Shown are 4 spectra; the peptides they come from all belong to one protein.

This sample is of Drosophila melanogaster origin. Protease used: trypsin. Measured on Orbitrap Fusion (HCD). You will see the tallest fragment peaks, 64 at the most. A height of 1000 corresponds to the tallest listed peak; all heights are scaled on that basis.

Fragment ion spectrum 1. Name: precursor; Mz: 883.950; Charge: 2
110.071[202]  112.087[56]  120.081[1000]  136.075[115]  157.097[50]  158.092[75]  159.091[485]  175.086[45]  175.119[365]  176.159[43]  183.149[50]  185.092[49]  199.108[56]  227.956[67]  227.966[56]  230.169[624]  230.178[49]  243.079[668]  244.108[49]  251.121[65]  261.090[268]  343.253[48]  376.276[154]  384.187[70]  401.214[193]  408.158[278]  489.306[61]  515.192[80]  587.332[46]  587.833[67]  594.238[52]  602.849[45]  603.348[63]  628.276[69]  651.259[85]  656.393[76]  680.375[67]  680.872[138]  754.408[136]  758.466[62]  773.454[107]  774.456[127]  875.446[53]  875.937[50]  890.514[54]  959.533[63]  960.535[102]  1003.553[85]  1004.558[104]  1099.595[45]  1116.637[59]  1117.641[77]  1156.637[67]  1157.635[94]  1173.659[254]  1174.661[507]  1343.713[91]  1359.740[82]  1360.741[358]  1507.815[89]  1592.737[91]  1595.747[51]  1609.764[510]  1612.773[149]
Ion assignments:
175.119 → y1+
401.214 → y3+
758.466 → y4+
1003.553 → y6+
1116.637 → y7+
1173.659 → y8+
587.332 → y8++
1359.740 → y9+
680.375 → y9++
261.090 → b2+
408.158 → b3+
594.238 → b4+
651.259 → b5+
158.092 → y1-NH3+
384.187 → y3-NH3+
1156.637 → y8-NH3+
243.079 → b2-H2O+
244.108 → internal-WG
489.306 → internal-MK(tmt)
603.348 → internal-NMK(tmt)
112.087 → R-NH3 immonium
120.081 → F immonium
159.091 → W immonium
230.169 → intact tag
587.833 → y8++ isotope
1004.558 → y6+ isotope
1117.641 → y7+ isotope
1157.635 → y8-NH3+ isotope
Sequence: (ac)-SMFWGLNMK(tmt)PER (confidence 99%)

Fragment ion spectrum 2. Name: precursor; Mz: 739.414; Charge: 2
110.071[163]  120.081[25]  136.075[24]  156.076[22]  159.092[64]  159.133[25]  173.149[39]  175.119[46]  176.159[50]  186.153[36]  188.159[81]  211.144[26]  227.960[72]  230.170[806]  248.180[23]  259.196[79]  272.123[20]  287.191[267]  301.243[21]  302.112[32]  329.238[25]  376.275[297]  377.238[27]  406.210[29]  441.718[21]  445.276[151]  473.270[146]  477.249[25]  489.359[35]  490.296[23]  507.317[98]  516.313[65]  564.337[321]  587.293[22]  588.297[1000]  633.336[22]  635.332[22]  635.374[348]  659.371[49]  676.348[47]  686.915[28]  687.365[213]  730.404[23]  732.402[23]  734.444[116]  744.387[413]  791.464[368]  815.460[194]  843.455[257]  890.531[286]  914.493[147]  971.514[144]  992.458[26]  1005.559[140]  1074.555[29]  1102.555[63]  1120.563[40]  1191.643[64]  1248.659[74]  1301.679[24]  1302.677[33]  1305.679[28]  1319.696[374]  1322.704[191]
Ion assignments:
376.275 → y1+
507.317 → y2+
564.337 → y3+
635.374 → y4+
734.444 → y5+
791.464 → y6+
890.531 → y7+
1005.559 → y8+
1191.643 → y9+
287.191 → b1+
473.270 → b2+
588.297 → b3+
687.365 → b4+
744.387 → b5+
843.455 → b6+
914.493 → b7+
971.514 → b8+
1102.555 → b9+
259.196 → a1+
445.276 → a2+
659.371 → a4+
815.460 → a6+
1074.555 → a9+
730.404 → precursor-H2O++
272.123 → internal-DVG
302.112 → internal-WD
159.092 → W immonium
230.170 → intact tag
Sequence: (tmt)-GWDVGVAGMK(tmt) (confidence 99%)

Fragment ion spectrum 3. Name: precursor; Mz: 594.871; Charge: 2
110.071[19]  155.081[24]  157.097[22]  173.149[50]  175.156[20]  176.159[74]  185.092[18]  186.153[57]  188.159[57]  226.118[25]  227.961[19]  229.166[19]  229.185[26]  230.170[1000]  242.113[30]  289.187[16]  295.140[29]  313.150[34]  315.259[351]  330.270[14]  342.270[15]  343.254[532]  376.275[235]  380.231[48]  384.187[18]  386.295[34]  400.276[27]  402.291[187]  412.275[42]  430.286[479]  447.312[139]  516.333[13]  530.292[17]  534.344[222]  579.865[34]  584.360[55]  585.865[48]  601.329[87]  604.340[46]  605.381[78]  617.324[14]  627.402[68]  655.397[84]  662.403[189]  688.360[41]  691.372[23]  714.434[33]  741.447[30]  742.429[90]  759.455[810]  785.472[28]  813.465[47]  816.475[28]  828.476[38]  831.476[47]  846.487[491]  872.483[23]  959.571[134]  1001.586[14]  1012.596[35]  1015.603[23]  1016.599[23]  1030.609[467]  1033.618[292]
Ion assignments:
376.275 → y1+
447.312 → y2+
534.344 → y3+
605.381 → y4+
662.403 → y5+
759.455 → y6+
380.231 → y6++
846.487 → y7+
343.254 → b1+
430.286 → b2+
584.360 → b4+
655.397 → b5+
742.429 → b6+
813.465 → b7+
516.333 → y3-H2O+
741.447 → y6-H2O+
828.476 → y7-H2O+
412.275 → b2-H2O+
315.259 → a1+
402.291 → a2+
627.402 → a5+
714.434 → a6+
785.472 → a7+
585.865 → precursor-H2O++
155.081 → internal-PG
157.097 → internal-SP-CO
185.092 → internal-SP
226.118 → internal-PGA
242.113 → internal-SPG
313.150 → internal-SPGA
384.187 → internal-PGASA
230.170 → intact tag
Sequence: (tmt)-LSPGASAK(tmt) (confidence 99%)

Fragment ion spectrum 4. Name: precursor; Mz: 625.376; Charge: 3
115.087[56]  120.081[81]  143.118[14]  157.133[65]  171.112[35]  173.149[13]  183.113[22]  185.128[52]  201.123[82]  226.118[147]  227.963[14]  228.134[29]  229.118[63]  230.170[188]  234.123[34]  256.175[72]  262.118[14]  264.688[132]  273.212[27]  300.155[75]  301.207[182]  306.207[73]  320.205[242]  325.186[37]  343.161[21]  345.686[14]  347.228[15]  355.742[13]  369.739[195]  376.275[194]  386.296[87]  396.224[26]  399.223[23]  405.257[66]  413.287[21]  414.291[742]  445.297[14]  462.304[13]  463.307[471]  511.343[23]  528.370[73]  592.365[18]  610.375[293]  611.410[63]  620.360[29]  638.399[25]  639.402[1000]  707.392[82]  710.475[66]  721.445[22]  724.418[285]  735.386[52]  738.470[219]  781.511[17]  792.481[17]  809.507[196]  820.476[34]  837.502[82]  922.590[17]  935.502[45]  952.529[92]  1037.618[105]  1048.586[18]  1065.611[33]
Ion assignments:
376.275 → y1+
463.307 → y2+
610.375 → y3+
724.418 → y4+
837.502 → y5+
952.529 → y6+
1065.611 → y7+
301.207 → b1+
414.291 → b2+
511.343 → b3+
639.402 → b4+
738.470 → b5+
809.507 → b6+
922.590 → b7+
1037.618 → b8+
445.297 → y2-H2O+
592.365 → y3-H2O+
707.392 → y4-NH3+
820.476 → y5-NH3+
935.502 → y6-NH3+
1048.586 → y7-NH3+
721.445 → b5-NH3+
792.481 → b6-NH3+
273.212 → a1+
386.296 → a2+
611.410 → a4+
710.475 → a5+
781.511 → a6+
143.118 → internal-VA-CO
157.133 → internal-AL-CO
171.112 → internal-VA
185.128 → internal-AL
201.123 → internal-LD-CO
226.118 → internal-PQ
228.134 → internal-QV
229.118 → internal-LD
234.123 → internal-NF-CO
262.118 → internal-NF
300.155 → internal-ALD
325.186 → internal-PQV
343.161 → internal-DLN
396.224 → internal-PQVA
399.223 → internal-VALD
120.081 → F immonium
230.170 → intact tag
Sequence: (tmt)-AIPQVALDLNFSK(tmt) (confidence 99%)

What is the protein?
39 kDa FK506-binding nuclear protein (Fkbp39, P54397).

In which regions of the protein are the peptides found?
SMFWGLNMKPER (2-13), AIPQVALDLNFSK (55-67), LSPGASAK (192-199), GWDVGVAGMK (308-317).

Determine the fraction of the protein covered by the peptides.
Residues covered: 43; residues in the protein: 357; coverage: 12%.